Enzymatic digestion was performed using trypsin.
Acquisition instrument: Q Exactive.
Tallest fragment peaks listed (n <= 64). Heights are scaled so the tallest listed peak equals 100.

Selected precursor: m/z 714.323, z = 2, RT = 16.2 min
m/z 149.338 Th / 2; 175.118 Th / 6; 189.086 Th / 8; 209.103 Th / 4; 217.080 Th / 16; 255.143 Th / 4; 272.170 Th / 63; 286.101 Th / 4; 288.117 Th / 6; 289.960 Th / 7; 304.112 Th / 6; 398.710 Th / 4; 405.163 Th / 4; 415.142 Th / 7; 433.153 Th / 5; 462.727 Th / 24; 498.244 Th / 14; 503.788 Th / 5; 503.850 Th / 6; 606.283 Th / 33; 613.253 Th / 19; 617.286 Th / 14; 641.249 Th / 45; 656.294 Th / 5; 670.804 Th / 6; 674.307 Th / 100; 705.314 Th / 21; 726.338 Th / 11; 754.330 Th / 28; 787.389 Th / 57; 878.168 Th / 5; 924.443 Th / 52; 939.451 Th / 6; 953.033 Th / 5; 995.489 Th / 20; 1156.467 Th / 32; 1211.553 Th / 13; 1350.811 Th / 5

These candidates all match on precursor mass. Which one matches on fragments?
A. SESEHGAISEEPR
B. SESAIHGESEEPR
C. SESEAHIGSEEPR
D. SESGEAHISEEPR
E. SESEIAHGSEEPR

Candidate C. In terms of matched b and y ions, the counts are 12 for A, 9 for B, 18 for C, 9 for D and 14 for E.

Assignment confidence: secure
Fragment assignments: 175.118 -> y1, 272.170 -> y2, 617.286 -> y5, 674.307 -> y6, 787.389 -> y7, 924.443 -> y8, 462.727 -> y8(2+), 995.489 -> y9, 498.244 -> y9(2+), 1211.553 -> y11, 606.283 -> y11(2+), 670.804 -> y12(2+), 217.080 -> b2, 304.112 -> b3, 433.153 -> b4, 641.249 -> b6, 754.330 -> b7, 1156.467 -> b11, 255.143 -> y2-NH3, 656.294 -> y6-H2O, 286.101 -> b3-H2O, 415.142 -> b4-H2O, 189.086 -> a2, 613.253 -> a6, 726.338 -> a7, 705.314 -> p-H2O(2+), 209.103 -> int. AH, 288.117 -> int. SEA